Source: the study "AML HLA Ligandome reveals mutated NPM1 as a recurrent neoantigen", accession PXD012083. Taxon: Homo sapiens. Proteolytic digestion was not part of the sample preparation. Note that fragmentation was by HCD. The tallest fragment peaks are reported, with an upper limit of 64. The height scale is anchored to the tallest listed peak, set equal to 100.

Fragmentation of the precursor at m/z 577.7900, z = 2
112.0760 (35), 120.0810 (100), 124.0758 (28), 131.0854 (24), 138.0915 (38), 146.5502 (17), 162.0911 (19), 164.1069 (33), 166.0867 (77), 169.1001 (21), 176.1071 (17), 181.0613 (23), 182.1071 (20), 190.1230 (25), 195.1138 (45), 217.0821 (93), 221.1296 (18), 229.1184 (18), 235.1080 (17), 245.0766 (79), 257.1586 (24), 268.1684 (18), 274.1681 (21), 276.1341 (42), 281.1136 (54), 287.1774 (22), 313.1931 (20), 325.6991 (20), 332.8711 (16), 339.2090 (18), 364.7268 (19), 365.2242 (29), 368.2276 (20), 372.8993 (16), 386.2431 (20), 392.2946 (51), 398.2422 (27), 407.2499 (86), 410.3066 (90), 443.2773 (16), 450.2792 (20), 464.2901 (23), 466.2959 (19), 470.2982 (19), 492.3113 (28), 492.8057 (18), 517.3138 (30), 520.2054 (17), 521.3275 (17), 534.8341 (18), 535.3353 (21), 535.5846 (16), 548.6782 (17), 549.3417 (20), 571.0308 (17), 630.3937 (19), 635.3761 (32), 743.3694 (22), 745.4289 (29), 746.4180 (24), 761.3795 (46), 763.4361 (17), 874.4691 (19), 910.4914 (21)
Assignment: DEFQKILDF (very high, 99%)
Chemical formula: C54H79N11O17 | Explained intensity: 33% | From protein: Integrin alpha-L (ITGAL, P20701) | Location: 170-178 | Species: Homo sapiens
Annotation: 166.09 (y1 +F), 281.11 (y2 +D), 635.38 (y5 +KIL), 763.44 (y6 +Q), 245.08 (b2 +DE), 520.21 (b4 +FQ), 761.38 (b6 +KI), 874.47 (b7 +L), 745.43 (y6-H2O), 743.37 (b6-H2O), 217.08 (a2), 470.30 (int KILD), 517.31 (int FQKI), 120.08 (immonium F)